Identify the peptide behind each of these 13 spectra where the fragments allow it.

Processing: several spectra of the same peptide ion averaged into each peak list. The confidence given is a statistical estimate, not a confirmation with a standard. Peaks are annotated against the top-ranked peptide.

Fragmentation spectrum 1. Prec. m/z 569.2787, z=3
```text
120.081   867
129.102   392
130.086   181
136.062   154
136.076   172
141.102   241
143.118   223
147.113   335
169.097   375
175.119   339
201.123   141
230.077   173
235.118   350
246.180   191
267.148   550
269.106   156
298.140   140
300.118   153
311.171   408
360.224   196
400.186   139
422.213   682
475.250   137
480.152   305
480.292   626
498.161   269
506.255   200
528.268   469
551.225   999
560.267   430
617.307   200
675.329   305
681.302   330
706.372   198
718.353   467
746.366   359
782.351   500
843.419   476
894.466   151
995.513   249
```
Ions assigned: 147.113 = y1; 246.180 = y2; 480.292 = y4; 894.466 = y8; 995.513 = y9; 746.366 = y13^2; 129.102 = y1-18; 130.086 = y1-17
Top candidate: VN(deam)DIMHTGDEIPHVK
How sure: very likely
Also possible: none found
Modified residues: deamidation on N2; Formula: C73H116N20O25S; Protein match: Arabinose 5-phosphate isomerase KdsD (kdsD, P45395); Taxon: Escherichia coli

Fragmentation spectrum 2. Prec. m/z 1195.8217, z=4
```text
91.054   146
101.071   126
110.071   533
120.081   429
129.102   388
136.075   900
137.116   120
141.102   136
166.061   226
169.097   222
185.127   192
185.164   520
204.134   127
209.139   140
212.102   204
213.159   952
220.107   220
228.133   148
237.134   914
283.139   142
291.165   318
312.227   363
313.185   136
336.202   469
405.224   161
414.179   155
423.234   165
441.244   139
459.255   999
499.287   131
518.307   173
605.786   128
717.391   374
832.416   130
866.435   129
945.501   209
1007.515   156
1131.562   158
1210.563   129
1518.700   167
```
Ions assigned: 204.134 = y2; 291.165 = y3; 459.255 = y5; 1007.515 = y10; 237.134 = b2; 336.202 = b3; 423.234 = b4; 866.435 = b8; 1210.563 = b12; 605.786 = b12^2; 129.102 = y1-18; 441.244 = y5-18; 405.224 = b4-18; 518.307 = b5-18; 209.139 = a2; 141.102 = PA-28 internal; 169.097 = PA internal; 212.102 = GPG internal; 101.071 = imm. Q; 110.071 = imm. H; 120.081 = imm. F; 136.075 = imm. Y
Top candidate: VHVSISNEGADTYLFGPGIDDSVDLSRYSPELDSHGQYSLPASGK
How sure: toss-up
Also possible: none found

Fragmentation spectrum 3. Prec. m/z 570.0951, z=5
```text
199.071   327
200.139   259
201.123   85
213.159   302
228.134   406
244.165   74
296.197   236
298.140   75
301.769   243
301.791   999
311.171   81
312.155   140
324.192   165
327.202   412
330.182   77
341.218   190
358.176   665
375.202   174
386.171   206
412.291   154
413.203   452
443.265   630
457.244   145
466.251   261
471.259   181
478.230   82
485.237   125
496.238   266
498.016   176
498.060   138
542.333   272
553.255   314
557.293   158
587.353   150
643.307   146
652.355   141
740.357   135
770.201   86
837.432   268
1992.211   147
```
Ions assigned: 466.251 = y4; 652.355 = y6; 837.432 = y8; 557.293 = b5; 298.140 = b3-18
Top candidate: VSELQIPVNAGSVDMLDQLGQVSPGHR
How sure: toss-up
Also possible: none found

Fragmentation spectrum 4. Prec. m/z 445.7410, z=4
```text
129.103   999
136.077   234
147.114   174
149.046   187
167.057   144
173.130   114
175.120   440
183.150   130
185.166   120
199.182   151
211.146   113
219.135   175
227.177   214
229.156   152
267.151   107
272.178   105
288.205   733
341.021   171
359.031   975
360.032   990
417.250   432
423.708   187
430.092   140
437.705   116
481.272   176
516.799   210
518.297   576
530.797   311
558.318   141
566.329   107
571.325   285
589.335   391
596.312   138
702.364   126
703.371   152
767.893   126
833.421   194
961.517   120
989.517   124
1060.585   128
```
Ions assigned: 175.120 = y1; 288.205 = y2; 417.250 = y3; 518.297 = y4; 589.335 = y5; 1060.585 = b9; 530.797 = b9^2; 596.312 = b10^2; 571.325 = y5-18; 702.364 = y6-18; 767.893 = y13-18^2; 211.146 = b2-17
Top candidate: VKETDRLFAMATELR
How sure: near certain
Also possible: none found
Modified residues: none; Formula: C77H130N22O24S; Protein match: 3-phosphoshikimate 1-carboxyvinyltransferase (aroA, P0A6D3); Taxon: Escherichia coli

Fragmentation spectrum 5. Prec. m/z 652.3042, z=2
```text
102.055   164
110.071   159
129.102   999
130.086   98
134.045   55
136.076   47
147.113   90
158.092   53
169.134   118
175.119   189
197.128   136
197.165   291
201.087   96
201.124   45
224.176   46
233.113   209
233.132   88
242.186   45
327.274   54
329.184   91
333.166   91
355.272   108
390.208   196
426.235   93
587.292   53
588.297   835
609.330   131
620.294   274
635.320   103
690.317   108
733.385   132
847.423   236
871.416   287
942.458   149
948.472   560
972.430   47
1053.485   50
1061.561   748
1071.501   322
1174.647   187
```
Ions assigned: 134.045 = y1; 233.113 = y2; 197.128 = b2; 426.235 = b5; 871.416 = b9; 942.458 = b10; 1071.501 = b11; 1053.485 = b11-18; 169.134 = a2; 102.055 = imm. E
Top candidate: VPTGATTQDAEVD
How sure: near certain
Also possible: none found
Modified residues: none; Formula: C53H86N14O24; Protein match: L-asparaginase 2 (ansB, P00805); Taxon: Escherichia coli

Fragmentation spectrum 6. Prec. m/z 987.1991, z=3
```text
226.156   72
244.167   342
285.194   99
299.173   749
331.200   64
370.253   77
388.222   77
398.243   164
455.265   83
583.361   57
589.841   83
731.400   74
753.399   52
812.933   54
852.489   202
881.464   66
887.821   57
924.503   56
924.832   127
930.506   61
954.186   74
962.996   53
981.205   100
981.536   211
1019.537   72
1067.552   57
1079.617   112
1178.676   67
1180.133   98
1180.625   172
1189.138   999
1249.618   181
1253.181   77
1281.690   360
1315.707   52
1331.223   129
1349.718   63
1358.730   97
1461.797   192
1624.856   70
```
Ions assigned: 244.167 = y2; 331.200 = y3; 388.222 = y4; 1178.676 = y11; 589.841 = y11^2; 1461.797 = y14; 731.400 = y14^2; 1624.856 = y15; 812.933 = y15^2; 881.464 = y16^2; 962.996 = y17^2; 1019.537 = y18^2; 1189.138 = y21^2; 1253.181 = y22^2; 1281.690 = y23^2; 1331.223 = y24^2; 887.821 = y24^3; 930.506 = y25^3; 954.186 = y26^3; 299.173 = b3; 398.243 = b4; 455.265 = b5; 583.361 = b6; 1358.730 = b25^2; 226.156 = y2-18; 1180.133 = y21-18^2; 1180.625 = y21-17^2; 1349.718 = b25-18^2; 370.253 = a4; 981.205 = precursor-18^3; 981.536 = precursor-17^3; 285.194 = VGK internal; 753.399 = PLELYH internal
Top candidate: VAQVGKPLELYHYPADRFVAGFIGSPK
How sure: near certain
Also possible: none found
Modified residues: none; Formula: C140H211N35O36; Protein match: Maltose/maltodextrin import ATP-binding protein MalK (malK, P68187); Taxon: Escherichia coli

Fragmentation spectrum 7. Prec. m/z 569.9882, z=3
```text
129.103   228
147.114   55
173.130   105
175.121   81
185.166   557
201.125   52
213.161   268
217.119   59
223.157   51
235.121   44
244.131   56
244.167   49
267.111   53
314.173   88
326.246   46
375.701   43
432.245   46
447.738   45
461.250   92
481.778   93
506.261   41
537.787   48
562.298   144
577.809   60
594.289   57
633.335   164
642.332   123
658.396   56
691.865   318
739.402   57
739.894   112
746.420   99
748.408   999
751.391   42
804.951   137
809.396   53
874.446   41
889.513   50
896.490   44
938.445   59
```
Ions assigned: 175.121 = y1; 461.250 = y5; 562.298 = y6; 633.335 = y7; 746.420 = y8; 577.809 = y11^2; 642.332 = y12^2; 691.865 = y13^2; 748.408 = y14^2; 804.951 = y15^2; 213.161 = b2; 326.246 = b3; 481.778 = b8^2; 739.402 = y14-18^2; 739.894 = y14-17^2; 185.166 = a2
Top candidate: VILVERHDIATGATGR
How sure: near certain
Also possible: none found
Modified residues: none; Formula: C73H126N24O23; Protein match: Anaerobic glycerol-3-phosphate dehydrogenase subunit A (glpA, P0A9C0); Taxon: Escherichia coli

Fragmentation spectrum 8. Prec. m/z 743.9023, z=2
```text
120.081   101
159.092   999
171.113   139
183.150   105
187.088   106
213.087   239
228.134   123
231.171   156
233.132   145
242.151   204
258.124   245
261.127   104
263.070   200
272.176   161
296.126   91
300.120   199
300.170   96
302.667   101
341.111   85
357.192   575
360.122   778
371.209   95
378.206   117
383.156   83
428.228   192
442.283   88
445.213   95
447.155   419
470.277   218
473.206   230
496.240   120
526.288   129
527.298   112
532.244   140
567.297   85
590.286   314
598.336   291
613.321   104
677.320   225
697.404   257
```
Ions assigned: 231.171 = y2; 378.206 = y3; 590.286 = y5; 677.320 = y6; 171.113 = b2; 357.192 = b3; 470.277 = b4; 598.336 = b5; 697.404 = b6; 526.288 = y5-64; 613.321 = y6-64; 442.283 = a4; 300.120 = SPD internal; 360.122 = PDM(ox) internal; 371.209 = AWL internal; 428.228 = WLQ internal; 447.155 = SPDM(ox) internal; 473.206 = PDM(ox)L internal; 527.298 = WLQV internal; 159.092 = imm. W
Top candidate: VAWLQVISPDM(ox)LV
How sure: near certain
Also possible: none found
Modified residues: oxidation on M11; Formula: C69H111N15O19S; Protein match: Peptidoglycan D,D-transpeptidase FtsI (ftsI, P0AD68); Taxon: Escherichia coli

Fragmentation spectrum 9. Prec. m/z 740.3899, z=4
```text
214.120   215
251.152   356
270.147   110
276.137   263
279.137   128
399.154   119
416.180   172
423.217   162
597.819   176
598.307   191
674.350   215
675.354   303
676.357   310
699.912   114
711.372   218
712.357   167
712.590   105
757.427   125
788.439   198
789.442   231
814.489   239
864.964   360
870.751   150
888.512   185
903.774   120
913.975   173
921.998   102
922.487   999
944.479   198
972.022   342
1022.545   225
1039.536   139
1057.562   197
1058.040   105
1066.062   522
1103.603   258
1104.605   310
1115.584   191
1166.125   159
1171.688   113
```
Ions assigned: 814.489 = y7; 1171.688 = y10; 699.912 = y12^2; 757.427 = y13^2; 922.487 = y16^2; 972.022 = y17^2; 1022.545 = y18^2; 1066.062 = y19^2; 1166.125 = y21^2; 214.120 = b2; 416.180 = b4; 913.975 = y16-17^2; 399.154 = b4-17; 711.372 = b7-18; 712.357 = b7-17
Top candidate: VNSDVLTVSTVN(deam)SQDQVTQKPLRDSVK
How sure: very likely
Also possible: none found
Modified residues: deamidation on N12; Formula: C124H212N36O47; Protein match: DNA-binding protein Fis (fis, P0A6R3); Taxon: Escherichia coli

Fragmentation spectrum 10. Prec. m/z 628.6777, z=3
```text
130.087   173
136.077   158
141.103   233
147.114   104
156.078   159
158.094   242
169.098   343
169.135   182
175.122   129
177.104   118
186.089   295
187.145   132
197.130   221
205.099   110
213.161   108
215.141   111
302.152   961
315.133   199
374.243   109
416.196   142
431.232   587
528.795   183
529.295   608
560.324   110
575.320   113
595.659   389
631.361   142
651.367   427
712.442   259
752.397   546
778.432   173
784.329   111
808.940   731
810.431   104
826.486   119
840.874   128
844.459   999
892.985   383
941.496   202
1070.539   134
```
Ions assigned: 175.122 = y1; 575.320 = y5; 651.367 = y11^2; 752.397 = y13^2; 808.940 = y14^2; 844.459 = y15^2; 892.985 = y16^2; 595.659 = y16^3; 197.130 = b2; 158.094 = y1-17; 169.135 = a2
Top candidate: VPALSDNRTLEIAEISR
How sure: very likely
Also possible: none found
Modified residues: none; Formula: C80H138N24O28; Protein match: Replicative DNA helicase DnaB (dnaB, P0ACB0); Taxon: Escherichia coli

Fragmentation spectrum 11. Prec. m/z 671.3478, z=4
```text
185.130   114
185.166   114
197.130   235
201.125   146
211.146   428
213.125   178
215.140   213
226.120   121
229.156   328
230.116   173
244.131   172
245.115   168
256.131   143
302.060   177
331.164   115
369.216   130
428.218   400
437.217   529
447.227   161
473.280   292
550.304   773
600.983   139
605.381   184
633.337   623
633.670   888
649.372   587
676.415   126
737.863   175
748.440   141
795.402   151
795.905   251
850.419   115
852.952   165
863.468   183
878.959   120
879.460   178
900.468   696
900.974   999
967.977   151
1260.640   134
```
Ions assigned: 437.217 = y3; 550.304 = y4; 649.372 = y5; 748.440 = y6; 863.468 = y7; 197.130 = b2; 967.977 = b17^2; 256.131 = PSA internal; 369.216 = PSAL internal
Top candidate: VPSALSYTMQKLEEELDVVLFDR
How sure: very likely
Also possible: none found
Modified residues: none; Formula: C120H192N28O39S; Protein match: Probable HTH-type transcriptional regulator YhaJ (yhaJ, P67660); Taxon: Escherichia coli

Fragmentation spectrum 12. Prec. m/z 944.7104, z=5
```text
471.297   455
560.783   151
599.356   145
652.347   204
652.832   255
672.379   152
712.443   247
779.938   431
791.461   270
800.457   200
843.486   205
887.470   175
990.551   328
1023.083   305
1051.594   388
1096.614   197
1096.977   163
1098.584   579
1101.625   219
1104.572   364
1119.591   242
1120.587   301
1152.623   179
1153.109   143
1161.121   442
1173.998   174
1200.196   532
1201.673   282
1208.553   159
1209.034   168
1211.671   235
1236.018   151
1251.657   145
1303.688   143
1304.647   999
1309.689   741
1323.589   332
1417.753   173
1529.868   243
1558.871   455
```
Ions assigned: 1098.584 = y9; 1211.671 = y10; 1558.871 = y13; 779.938 = y13^2; 1023.083 = y17^2; 1051.594 = y18^2; 800.457 = y21^3; 672.379 = b6; 887.470 = b8; 1104.572 = b21^2; 1161.121 = b22^2; 1309.689 = b25^2; 1251.657 = b24-17^2
Top candidate: VLKEMASQQGETMSGPLHIGLIPTVGPYLLPHIIPMLHQTFPK
How sure: toss-up
Also possible: none found

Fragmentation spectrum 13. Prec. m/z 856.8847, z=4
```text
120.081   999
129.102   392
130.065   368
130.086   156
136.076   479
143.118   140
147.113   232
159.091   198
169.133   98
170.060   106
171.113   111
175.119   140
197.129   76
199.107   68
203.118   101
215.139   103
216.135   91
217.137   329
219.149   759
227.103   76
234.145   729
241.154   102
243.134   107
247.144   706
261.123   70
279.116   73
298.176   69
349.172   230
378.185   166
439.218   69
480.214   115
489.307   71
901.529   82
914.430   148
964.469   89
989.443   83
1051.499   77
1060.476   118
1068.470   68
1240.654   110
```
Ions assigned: 147.113 = y1; 234.145 = y2; 349.172 = y3; 480.214 = y4; 914.430 = y8; 1051.499 = y9; 247.144 = b2; 378.185 = b3; 129.102 = y1-18; 130.086 = y1-17; 216.135 = y2-18; 219.149 = a2; 215.139 = IE-28 internal; 243.134 = IE internal; 279.116 = FM internal; 120.081 = imm. F; 136.076 = imm. Y
Top candidate: VFMIEEAQRPGEYMTAFEDEHGTYIMN(deam)SK
How sure: very likely
Also possible: none found
Modified residues: deamidation on N27; Formula: C150H222N36O50S3; Protein match: tRNA hydroxylation protein P (trhP, P76403); Taxon: Escherichia coli

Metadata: Species of origin: Escherichia coli. The data were collected using HCD fragmentation.